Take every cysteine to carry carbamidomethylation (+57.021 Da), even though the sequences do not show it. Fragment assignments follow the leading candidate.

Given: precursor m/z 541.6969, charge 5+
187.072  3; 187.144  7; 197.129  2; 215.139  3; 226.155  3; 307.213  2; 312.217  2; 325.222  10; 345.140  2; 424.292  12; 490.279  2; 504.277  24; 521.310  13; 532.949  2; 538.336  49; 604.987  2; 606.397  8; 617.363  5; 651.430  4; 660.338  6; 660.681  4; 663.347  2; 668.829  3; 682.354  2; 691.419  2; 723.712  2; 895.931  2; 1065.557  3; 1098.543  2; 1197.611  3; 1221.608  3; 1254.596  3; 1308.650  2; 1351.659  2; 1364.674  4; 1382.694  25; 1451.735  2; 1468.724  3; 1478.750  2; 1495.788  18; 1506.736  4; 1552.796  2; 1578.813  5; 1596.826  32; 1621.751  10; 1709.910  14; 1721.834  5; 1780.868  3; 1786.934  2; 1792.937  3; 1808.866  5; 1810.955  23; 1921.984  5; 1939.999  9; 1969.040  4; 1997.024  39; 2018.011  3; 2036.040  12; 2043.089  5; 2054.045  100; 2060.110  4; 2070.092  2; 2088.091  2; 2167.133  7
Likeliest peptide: unknown

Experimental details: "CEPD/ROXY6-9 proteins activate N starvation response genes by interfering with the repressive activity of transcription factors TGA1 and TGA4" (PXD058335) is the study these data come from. This sample is of Arabidopsis thaliana origin. Experimental condition: strain: Col-0; material: root; treatment: biotin 150 µM, 1 h; extract: streptavidin pull-down of biotinylated proteins. Digestion enzyme: trypsin. The instrument was Q Exactive HF. Multiply charged fragments may be listed at their singly charged m/z, since the data were charge-deconvoluted.